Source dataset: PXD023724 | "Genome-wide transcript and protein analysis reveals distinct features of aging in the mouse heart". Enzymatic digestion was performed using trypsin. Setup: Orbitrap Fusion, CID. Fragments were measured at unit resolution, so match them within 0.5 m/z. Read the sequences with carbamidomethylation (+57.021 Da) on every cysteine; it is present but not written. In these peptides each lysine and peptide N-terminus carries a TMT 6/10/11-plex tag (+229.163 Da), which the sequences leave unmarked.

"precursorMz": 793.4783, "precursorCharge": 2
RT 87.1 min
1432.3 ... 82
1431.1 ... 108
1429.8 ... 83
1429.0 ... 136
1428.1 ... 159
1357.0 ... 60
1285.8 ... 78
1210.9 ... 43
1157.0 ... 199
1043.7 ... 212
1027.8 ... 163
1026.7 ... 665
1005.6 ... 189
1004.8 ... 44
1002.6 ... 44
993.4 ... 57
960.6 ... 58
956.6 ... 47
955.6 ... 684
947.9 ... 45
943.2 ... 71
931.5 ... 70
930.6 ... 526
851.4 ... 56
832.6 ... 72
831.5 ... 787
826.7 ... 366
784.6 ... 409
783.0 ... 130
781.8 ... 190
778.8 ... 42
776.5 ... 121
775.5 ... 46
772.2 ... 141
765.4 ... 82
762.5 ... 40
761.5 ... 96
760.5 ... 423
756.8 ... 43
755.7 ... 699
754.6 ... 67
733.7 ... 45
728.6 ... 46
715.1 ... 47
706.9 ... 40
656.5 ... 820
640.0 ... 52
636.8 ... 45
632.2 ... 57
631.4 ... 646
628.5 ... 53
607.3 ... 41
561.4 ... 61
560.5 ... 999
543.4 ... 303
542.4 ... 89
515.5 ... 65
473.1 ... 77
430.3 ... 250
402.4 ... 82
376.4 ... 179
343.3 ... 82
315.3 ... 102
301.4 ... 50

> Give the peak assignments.
y1+ +K	376.4
y3+ +PS	560.5
y4+ +A	631.4
y5+ +E	760.5
y6+ +A	831.5
y7+ +V	930.6
y8+ +L	1043.7
y10+ +EL	1285.8
b1+ +A	301.4
b2+ +E	430.3
b3+ +L	543.4
b4+ +L	656.5
b5+ +V	755.7
b6+ +A	826.7
b7+ +E	955.6
b8+ +A	1026.7
b10+ +PS	1210.9
y3-H2O+	542.4
a2+	402.4
a3+	515.5
a4+	628.5
p-H2O++	784.6
y3+ isotope	561.4
b5+ isotope	756.8
y5+ isotope	761.5
y6+ isotope	832.6
y7+ isotope	931.5
b7+ isotope	956.6
b8+ isotope	1027.8

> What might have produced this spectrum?
AELLVAEAPSK (prob. 99%)